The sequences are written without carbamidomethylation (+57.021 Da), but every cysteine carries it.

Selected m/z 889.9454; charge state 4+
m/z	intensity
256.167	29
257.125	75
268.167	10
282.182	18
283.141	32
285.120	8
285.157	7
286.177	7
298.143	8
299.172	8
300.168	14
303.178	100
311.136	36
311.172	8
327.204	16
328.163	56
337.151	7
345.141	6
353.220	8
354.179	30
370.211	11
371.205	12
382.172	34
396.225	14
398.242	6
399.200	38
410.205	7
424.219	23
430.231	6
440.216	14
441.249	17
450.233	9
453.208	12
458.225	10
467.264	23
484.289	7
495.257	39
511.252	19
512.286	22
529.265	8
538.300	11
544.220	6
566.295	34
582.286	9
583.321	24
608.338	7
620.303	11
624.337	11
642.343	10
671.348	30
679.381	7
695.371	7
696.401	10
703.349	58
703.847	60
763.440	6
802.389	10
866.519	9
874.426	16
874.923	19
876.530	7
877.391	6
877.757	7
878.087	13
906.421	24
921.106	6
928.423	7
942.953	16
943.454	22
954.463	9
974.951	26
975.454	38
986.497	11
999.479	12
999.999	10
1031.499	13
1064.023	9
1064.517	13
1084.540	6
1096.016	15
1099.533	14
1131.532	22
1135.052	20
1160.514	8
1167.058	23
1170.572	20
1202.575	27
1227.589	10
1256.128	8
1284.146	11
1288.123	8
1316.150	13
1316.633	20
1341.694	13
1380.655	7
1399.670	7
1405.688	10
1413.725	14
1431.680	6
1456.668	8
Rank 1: AANAALALTEGGLAAAEIHGYADTRPVM(+15.99)ANTTDAGR
Conf.: 0.99
PTMs: oxidation on M28; Monoisotopic mass: 3555.7376 Da; Mass error: +4.2 ppm; Backbone bonds with an ion: 18 of 35; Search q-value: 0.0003; Protein: Putative Outer membrane protein, OmpA/MotB family (NITMOv2_0198, A0A0K2G6R5); Location: 368-403; Taxon: Nitrospira moscoviensis; Stretches of unproven order: A1-N3, G11-L13, G20-D23, T24-N30, T31-D33, A34-R36
Annotation: y3 (303.178), y6 (620.303), y13 (1405.688), y13²⁺ (703.349), y17²⁺ (906.421), y18²⁺ (974.951), y19²⁺ (1031.499), y20²⁺ (1096.016), y21²⁺ (1131.532), y22²⁺ (1167.058), y23²⁺ (1202.575), y26²⁺ (1316.150), y26³⁺ (877.757), y27²⁺ (1380.655), y28³⁺ (954.463), b3 (257.125), b4 (328.163), b5 (399.200), b6 (512.286), b7 (583.321), b8 (696.401), y11-CH4SO (1084.540), y13-CH4SO (1341.694), y13-CH4SO²⁺ (671.348), y17-CH4SO²⁺ (874.426), y18-CH4SO²⁺ (942.953), y20-CH4SO²⁺ (1064.023), y21-CH4SO²⁺ (1099.533), y22-CH4SO²⁺ (1135.052), y23-CH4SO²⁺ (1170.572), y26-CH4SO²⁺ (1284.146), b4-NH3 (311.136), b5-NH3 (382.172), b6-NH3 (495.257), b7-NH3 (566.295), b8-NH3 (679.381), a4 (300.168), a5 (371.205), a6 (484.289), int AAL (256.167), int ALT-H2O (268.167), int ALT (286.177), int GGLA (299.172), int AALA (327.204), int TEGG (345.141), int NAAL (370.211), y13²⁺ iso1 (703.847), y17-CH4SO²⁺ iso1 (874.923), y26³⁺ iso1 (878.087), y18-CH4SO²⁺ iso1 (943.454), y18²⁺ iso1 (975.454), y20-CH4SO²⁺ iso1 (1064.517)

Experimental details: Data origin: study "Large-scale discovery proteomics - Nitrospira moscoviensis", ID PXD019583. The biological material was derived from Nitrospira moscoviensis. The proteins were cleaved with trypsin. Measurements were performed with Q Exactive as the instrument.